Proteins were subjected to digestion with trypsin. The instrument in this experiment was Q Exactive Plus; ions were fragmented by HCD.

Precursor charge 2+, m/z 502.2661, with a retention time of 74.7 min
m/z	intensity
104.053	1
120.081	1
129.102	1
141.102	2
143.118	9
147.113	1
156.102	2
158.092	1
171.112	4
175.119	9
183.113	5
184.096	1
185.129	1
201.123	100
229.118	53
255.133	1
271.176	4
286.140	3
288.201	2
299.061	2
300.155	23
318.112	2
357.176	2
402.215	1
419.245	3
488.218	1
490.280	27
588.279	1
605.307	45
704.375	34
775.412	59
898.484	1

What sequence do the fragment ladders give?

A neutral mass of 1002.518 Da follows from the precursor at m/z 502.2661 with charge 2+.

y series (read from the C-terminus; start 19.018, water plus a proton):
y1 175.119: +156.101 = R
y2 288.201: +113.082 = L/I
y3 419.245: +131.044 = M
y4 490.280: +71.035 = A
y5 605.307: +115.027 = D
y6 704.375: +99.068 = V
y7 775.412: +71.037 = A
The whole peptide (MH+) lies 228.11 above the last y ion, matching a gap that could be D + L/I, or E + V, or M + P

b series, read from the N-terminus, beginning at a proton (1.007):
b2 229.118: +228.111 = a gap that could be D + L/I, or E + V, or M + P
b3 300.155: +71.037 = A

Putting the steps together: [gap 228.111]AVDAMLR. This is not a full sequence. Each L may be isoleucine.

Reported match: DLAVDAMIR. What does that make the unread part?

Gap 228.111 -> DL (228.111)
Peptide mass: 1002.517 Da (calculated).

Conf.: 99%
Peaks accounted for: 104.053 -> imm. M, 143.118 -> internal AV-CO, 158.092 -> y1-NH3, 171.112 -> internal AV, 175.119 -> y1, 185.129 -> internal LA, 201.123 -> a2, 229.118 -> b2, 271.176 -> y2-NH3, 286.140 -> internal AVD, 288.201 -> y2, 300.155 -> b3, 318.112 -> internal DAM, 357.176 -> internal AVDA, 402.215 -> y3-NH3, 419.245 -> y3, 490.280 -> y4, 588.279 -> y5-NH3, 605.307 -> y5, 704.375 -> y6, 775.412 -> y7